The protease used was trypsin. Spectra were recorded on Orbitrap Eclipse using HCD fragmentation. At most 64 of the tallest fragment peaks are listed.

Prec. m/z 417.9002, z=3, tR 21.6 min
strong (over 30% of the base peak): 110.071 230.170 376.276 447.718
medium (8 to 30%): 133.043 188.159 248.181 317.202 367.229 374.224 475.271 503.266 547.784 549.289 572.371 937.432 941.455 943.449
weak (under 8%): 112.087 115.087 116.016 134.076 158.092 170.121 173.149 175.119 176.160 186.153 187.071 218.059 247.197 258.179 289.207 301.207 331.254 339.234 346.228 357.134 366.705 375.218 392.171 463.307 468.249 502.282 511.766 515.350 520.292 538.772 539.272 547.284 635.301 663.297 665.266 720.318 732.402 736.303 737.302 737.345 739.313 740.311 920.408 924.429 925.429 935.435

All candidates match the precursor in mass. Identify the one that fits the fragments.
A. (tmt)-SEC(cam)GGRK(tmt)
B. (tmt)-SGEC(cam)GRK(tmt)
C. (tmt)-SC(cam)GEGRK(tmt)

Choose B, (tmt)-SGEC(cam)GRK(tmt).

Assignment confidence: 99%
Fragment ions: 112.087 (imm R-NH3), 133.043 (imm C(cam)), 230.170 (intact tag), 258.179 (y2-NH3++), 289.207 (a1), 317.202 (b1), 346.228 (a2), 366.705 (y4-NH3++), 374.224 (b2), 375.218 (y4++), 376.276 (y1), 468.249 (y6++), 475.271 (a3), 503.266 (b3), 515.350 (y2-NH3), 572.371 (y3-NH3), 635.301 (a4), 663.297 (b4), 720.318 (b5), 732.402 (y4-NH3)